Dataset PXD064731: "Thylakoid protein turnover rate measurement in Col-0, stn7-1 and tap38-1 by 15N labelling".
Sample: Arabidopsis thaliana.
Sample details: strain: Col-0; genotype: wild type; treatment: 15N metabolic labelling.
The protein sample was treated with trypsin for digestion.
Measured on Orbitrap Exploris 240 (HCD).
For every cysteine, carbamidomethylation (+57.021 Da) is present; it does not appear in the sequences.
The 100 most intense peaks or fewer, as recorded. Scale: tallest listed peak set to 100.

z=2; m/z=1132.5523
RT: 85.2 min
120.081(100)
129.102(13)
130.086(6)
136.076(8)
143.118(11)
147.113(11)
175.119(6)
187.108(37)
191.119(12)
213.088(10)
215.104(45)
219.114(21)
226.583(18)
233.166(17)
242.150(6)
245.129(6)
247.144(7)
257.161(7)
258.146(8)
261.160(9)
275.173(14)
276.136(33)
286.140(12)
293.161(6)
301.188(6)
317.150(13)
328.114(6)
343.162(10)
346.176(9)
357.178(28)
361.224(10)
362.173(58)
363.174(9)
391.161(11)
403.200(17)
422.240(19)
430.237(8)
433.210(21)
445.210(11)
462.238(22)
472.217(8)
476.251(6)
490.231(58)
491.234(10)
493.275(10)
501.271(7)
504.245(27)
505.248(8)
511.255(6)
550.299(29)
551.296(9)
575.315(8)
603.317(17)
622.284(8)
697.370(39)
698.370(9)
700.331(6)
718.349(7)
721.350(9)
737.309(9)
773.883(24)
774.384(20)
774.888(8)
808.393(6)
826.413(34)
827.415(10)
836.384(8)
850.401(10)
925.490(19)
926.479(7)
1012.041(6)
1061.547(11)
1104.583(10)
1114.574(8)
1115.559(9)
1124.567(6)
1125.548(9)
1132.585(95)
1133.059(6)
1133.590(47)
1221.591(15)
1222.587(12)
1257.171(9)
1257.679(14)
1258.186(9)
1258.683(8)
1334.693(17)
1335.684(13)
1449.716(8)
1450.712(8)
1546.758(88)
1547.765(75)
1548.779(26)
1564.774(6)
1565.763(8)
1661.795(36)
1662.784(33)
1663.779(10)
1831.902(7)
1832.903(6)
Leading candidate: DVFAGIDPDLD(-h2o)AQVEFGAFQK, 90%
Chemical formula: C104H150N24O33
Calculated monoisotopic mass: 2263.0797 Da
Explained intensity: 70%
Cleavages seen: 18 of 20
Source protein: Photosystem II CP47 reaction center protein (psbB, P56777)
Residues: 477-497
Precursor neutral mass: 2263.090 Da
What each peak is: imm. F = 120.081; y14 = 1546.758; y14 M+1 = 1547.765; b3 = 362.173; b5 = 490.231; b2 = 215.104; y6 = 697.370; a2 = 187.108; y15 = 1661.795; y7 = 826.413; y15 M+1 = 1662.784; FQ internal = 276.136; y5 = 550.299; QVE internal = 357.178; QVEF internal = 504.245; y14 M+2 = 1548.779; y14++ = 773.883; a5 = 462.238; FA internal = 219.114; b4 = 433.210; y14++ M+1 = 774.384; y3 = 422.240; y8 = 925.490; b6 = 603.317; y12 = 1334.693; y11 = 1221.591; y2 = 275.173; y1-H2O = 129.102; GID internal = 286.140; y11 M+1 = 1222.587; FA-CO internal = 191.119; y1 = 147.113; b5 M+1 = 491.234; y15 M+2 = 1663.779; y4 = 493.275; DP internal = 213.088; y7 M+1 = 827.415; y6 M+1 = 698.370; b3 M+1 = 363.174; y13 M+1 = 1450.712; PDLD(-h2o)AQ internal = 622.284; y2-NH3 = 258.146; y13 = 1449.716; b5-H2O = 472.217; y14++ M+2 = 774.888; QVEF internal M+1 = 505.248; VF internal = 247.144; y17 = 1831.902; y2-H2O = 257.161; b7 = 718.349; y4-NH3 = 476.251; y1-NH3 = 130.086; AGI internal = 242.150; b7-H2O = 700.331; y17 M+1 = 1832.903; y10 = 1124.567; y7-H2O = 808.393; DPD internal = 328.114